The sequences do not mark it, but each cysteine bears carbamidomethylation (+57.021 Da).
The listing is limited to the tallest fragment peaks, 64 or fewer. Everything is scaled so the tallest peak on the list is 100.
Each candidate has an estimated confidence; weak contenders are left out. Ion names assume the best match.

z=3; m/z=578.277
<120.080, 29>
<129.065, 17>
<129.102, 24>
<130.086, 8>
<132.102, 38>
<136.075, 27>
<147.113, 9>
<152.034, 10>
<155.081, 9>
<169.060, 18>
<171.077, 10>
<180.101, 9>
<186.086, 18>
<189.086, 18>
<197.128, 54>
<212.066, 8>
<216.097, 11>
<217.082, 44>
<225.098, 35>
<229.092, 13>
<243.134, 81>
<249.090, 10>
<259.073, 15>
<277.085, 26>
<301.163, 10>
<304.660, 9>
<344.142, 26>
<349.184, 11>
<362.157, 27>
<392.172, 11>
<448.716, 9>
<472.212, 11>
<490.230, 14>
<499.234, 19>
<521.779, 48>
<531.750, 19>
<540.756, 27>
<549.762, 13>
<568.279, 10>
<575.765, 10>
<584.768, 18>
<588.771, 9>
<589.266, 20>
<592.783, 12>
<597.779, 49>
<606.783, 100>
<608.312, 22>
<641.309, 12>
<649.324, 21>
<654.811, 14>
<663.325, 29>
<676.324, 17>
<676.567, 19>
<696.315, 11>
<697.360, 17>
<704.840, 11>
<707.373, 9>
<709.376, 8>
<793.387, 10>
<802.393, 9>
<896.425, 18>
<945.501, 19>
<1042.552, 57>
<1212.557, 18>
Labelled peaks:
132.102: y1+
229.092: b2+
472.212: b4+
696.315: b6+
392.172: b7++
896.425: b8+
448.716: b8++
499.234: b9++
549.762: b10++
1212.557: b11+
606.783: b11++
663.325: b12++
243.134: y2-H2O+
212.066: b2-NH3+
490.230: b9-H2O++
540.756: b10-H2O++
597.779: b11-H2O++
654.811: b12-NH3++
Top candidate: NNKDSHSLTTNIM(+15.99)EI
ID confidence: high, 99%
Taxon: Homo sapiens; Precursor neutral mass: 1731.809 Da; Specificity: one end was not made by the enzyme; Order not fixed by the main ion series: K3-D4, S5-H6, M13-E14

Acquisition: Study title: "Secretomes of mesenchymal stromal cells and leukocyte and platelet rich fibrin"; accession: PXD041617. Taxonomy: Homo sapiens. Recorded for this sample: material: L-PRF conditioned medium; extract: conditioned medium, 3 kDa ultrafiltration. The digestion used trypsin. Precursors were fragmented using HCD; instrument: LTQ Orbitrap Elite.